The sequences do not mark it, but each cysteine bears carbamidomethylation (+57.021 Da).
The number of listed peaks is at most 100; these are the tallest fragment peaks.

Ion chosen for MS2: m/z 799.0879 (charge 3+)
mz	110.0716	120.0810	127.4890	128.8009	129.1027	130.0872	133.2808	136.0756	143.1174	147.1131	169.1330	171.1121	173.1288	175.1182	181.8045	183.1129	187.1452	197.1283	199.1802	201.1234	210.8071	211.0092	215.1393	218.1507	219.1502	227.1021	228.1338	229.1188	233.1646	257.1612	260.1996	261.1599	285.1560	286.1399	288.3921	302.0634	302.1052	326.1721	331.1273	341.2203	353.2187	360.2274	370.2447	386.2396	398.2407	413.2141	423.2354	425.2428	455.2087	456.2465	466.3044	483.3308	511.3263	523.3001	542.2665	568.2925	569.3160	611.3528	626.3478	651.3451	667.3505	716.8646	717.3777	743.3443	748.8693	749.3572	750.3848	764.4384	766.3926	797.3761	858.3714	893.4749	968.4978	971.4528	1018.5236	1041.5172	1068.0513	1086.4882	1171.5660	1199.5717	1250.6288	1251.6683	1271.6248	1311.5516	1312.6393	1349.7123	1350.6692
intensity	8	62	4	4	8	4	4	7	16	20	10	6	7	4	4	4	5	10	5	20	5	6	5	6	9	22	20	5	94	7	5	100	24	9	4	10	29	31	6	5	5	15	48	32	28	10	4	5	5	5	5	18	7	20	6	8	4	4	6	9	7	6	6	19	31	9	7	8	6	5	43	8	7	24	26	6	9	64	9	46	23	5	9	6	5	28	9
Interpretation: LFVTNDAATIVN[Deamidated]ELEIQHPAAK
Confidence in the match: probable
Not ruled out: nothing close
Chemical formula: C107H171N27O35
Precursor mass error: -0.5 ppm
Intensity explained: 39%
Backbone bonds with an ion: 11 of 21
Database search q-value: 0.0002
From protein: T-complex protein 1 subunit theta (CCT8, Q94K05)
Taxon: Arabidopsis thaliana
Measured neutral mass: 2394.242 Da
Residues whose order the peaks leave open: L1-F2, T4-I10, N12-L14, P19-A20
Peaks accounted for:
261.16: b2
233.16: a2
120.08: imm. F
386.24: y4
1349.71: y12
1018.52: y19²⁺
1250.63: y11
523.30: y5
147.11: y1
201.12: y2-NH3
360.23: b3
1068.05: y20²⁺
651.35: y6
764.44: y7
110.07: imm. H
893.47: y8
129.10: y1-H2O
218.15: y2
331.13: int. TND
130.09: y1-NH3

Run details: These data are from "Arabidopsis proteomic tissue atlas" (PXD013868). Taxonomy: Arabidopsis thaliana. The sample: strain: Columbia-0; genotype: wild type. Peptides were generated by digestion with trypsin. The instrument was Q Exactive HF, and the fragmentation method was HCD.